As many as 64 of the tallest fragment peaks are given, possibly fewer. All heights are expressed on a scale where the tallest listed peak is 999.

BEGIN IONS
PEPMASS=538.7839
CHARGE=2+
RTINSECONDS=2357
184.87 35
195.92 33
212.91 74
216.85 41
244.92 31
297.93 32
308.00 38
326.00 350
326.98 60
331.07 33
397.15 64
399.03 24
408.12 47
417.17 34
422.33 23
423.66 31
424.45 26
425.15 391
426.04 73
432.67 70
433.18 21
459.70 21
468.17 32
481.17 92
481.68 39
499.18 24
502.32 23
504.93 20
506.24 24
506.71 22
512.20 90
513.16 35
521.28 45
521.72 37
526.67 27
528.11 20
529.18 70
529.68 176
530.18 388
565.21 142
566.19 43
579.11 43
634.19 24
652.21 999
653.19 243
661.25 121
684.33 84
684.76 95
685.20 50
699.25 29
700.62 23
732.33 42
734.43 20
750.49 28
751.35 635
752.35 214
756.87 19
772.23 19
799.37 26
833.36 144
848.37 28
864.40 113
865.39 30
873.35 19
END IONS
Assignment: DPIVSPYTGK
Estimated probability: 99%
Theoretical neutral mass: 1075.5550 Da; Mass error: -1.6 ppm; Intensity explained: 69%; Bonds covered: 8 of 9; Observed mass: 1075.553 Da; Order taken from the database: G9-K10
Labelled peaks: 308.00 b3-H2O, 326.00 b3, 397.15 a4, 425.15 b4, 426.04 b4 M+1, 432.67 y8++, 468.17 y4, 481.17 y9++, 512.20 b5, 513.16 b5 M+1, 530.18 precursor-H2O++, 565.21 y5, 566.19 y5 M+1, 634.19 y6-H2O, 652.21 y6, 653.19 y6 M+1, 751.35 y7, 752.35 y7 M+1, 772.23 b7, 864.40 y8, 865.39 y8 M+1, 873.35 b8

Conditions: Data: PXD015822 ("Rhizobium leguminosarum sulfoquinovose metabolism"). The sample was taken from Rhizobium cf. leguminosarum. Experimental condition: material: whole cell lysate; treatment: sulfoquinovose. The proteins were cleaved with trypsin. These are CID spectra acquired on LTQ Orbitrap Elite. The fragment scans are low resolution (about ±0.5 m/z).